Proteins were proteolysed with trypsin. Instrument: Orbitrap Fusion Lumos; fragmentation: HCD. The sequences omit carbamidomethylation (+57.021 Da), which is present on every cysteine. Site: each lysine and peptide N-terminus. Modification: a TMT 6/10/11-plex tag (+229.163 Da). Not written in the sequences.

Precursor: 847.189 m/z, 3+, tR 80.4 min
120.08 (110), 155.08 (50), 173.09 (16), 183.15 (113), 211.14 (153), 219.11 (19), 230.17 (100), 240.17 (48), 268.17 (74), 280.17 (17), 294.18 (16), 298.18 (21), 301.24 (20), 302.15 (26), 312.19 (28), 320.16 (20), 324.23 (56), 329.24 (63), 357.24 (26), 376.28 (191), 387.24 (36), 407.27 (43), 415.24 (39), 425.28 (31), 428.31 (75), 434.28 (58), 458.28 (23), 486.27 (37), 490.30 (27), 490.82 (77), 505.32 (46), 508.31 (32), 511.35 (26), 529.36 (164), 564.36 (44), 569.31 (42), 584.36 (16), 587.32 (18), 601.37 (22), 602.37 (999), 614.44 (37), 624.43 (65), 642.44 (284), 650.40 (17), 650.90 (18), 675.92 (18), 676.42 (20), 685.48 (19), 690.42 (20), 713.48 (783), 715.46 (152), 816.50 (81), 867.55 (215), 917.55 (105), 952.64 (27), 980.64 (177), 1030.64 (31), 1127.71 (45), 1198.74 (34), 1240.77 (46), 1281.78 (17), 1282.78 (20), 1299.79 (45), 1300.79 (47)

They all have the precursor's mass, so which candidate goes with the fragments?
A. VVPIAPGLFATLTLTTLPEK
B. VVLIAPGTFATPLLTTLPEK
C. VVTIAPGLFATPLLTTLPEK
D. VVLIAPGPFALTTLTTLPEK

The peptide is VVTIAPGLFATPLLTTLPEK (C). Tally of matched b and y ions: 9 for A, 14 for B, 18 for C and 9 for D.

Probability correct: 0.99
Fragment ions:
- y3, 602.37
- b5, 713.48
- b4, 642.44
- b7, 867.55
- y1, 376.28
- b8, 980.64
- b3, 529.36
- int PL, 211.14
- y4, 715.46
- int PL-CO, 183.15
- immonium F, 120.08
- y6, 917.55
- cleaved tag, 230.17
- y5, 816.50
- b2, 428.31
- int PGL, 268.17
- b4-H2O, 624.43
- b1, 329.24
- int PLL, 324.23
- int PG, 155.08
- b11 iso1, 1300.79
- y2, 505.32
- y9, 1240.77
- b9, 1127.71
- b11, 1299.79
- int PGLF, 415.24
- int PGLFA, 486.27
- a4, 614.44
- b10, 1198.74
- y7, 1030.64
- int TPLL, 425.28
- int TPL, 312.19
- a8, 952.64
- b3-H2O, 511.35
- int FAT-H2O, 302.15
- int FAT, 320.16
- a1, 301.24
- b11-H2O iso1, 1282.78
- a5, 685.48
- int FA, 219.11
- int PGLFAT, 587.32
- b11-H2O, 1281.78
- int AT, 173.09
- int TPL-H2O, 294.18
- y3-H2O, 584.36